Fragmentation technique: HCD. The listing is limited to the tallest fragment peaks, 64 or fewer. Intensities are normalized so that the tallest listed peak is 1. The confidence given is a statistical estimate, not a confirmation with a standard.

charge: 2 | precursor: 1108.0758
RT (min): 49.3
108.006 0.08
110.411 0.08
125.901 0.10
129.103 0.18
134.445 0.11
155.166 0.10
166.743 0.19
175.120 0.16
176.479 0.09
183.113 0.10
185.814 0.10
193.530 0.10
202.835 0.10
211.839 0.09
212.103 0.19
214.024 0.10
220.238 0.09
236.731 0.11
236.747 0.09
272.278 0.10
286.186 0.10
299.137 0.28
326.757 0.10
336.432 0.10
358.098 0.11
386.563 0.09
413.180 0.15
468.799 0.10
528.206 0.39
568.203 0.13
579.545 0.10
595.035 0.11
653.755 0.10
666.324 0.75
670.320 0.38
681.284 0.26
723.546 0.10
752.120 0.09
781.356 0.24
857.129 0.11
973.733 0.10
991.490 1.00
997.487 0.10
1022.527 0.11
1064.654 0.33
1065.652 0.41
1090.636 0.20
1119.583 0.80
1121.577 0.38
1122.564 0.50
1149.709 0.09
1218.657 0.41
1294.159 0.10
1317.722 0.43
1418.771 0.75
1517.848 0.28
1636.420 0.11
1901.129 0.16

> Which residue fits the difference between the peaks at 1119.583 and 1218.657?
The residue mass of valine (V) is 99.068, which matches the gap of 99.074.

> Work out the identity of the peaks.
y1 175.120
y5 666.324
y6 781.356
y8 991.490
y9 1119.583
y10 1218.657
y11 1317.722
y12 1418.771
y13 1517.848
b2 212.103
b3 299.137
b4 413.180
b5 528.206
b6-NH3 568.203
b7-NH3 681.284

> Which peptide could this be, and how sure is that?
- PNSNDGLVTVVKPIDFETNR	0.98

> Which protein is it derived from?
Cadherin-2 (CDH2, P19022), residues 437 to 456.

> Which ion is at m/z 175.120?
The signal at m/z 175.120 is annotated y1: the last residue (R), charge 1+.